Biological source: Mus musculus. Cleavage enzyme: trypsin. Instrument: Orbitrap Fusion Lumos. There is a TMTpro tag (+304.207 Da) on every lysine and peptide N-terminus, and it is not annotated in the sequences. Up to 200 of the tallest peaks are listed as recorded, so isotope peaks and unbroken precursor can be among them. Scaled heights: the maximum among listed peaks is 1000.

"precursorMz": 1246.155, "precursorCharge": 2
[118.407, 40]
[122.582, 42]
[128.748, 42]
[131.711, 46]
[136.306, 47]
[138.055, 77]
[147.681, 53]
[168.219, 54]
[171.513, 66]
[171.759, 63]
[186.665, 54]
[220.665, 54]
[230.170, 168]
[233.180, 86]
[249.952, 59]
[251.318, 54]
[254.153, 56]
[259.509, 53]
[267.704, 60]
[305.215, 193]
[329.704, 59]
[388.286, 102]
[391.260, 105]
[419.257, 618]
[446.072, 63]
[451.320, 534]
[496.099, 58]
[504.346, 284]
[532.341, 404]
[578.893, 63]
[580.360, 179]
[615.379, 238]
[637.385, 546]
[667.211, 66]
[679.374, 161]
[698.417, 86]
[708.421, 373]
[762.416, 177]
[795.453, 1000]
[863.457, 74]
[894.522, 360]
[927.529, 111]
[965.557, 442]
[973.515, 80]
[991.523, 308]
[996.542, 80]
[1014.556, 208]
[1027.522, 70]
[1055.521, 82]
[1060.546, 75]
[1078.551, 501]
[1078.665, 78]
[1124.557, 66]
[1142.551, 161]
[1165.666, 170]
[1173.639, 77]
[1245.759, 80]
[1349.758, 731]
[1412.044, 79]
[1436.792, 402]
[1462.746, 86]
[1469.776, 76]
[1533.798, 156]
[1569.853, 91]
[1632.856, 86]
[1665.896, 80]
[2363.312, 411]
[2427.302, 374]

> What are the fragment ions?
y1 = 451.32 | y2 = 580.36 | y3 = 637.39 | y4 = 708.42 | y5 = 795.45 | y6 = 894.52 | y7 = 965.56 | y9 = 1165.67 | y11 = 1349.76 | y12 = 1436.79 | y14 = 1665.90 | b1 = 419.26 | b2 = 532.34 | b3 = 679.37 | b6 = 1055.52 | b7 = 1142.55 | b3-CH4SO = 615.38 | b4-CH4SO = 762.42 | b5-CH4SO = 863.46 | b6-CH4SO = 991.52 | b7-CH4SO = 1078.55 | b11-CH4SO = 1462.75 | b12-CH4SO = 1533.80 | b13-CH4SO = 1632.86 | a1 = 391.26 | a2 = 504.35 | a6 = 1027.52 | cleaved tag = 305.22

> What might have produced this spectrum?
NIM[Oxidation]M[Oxidation]TQSPSSLAVSAGEK
Confidence in the match: 99%

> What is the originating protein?
Immunoglobulin kappa chain variable 8-27 (Igkv8-27, A0A0G2JF28), residues 21 to 38.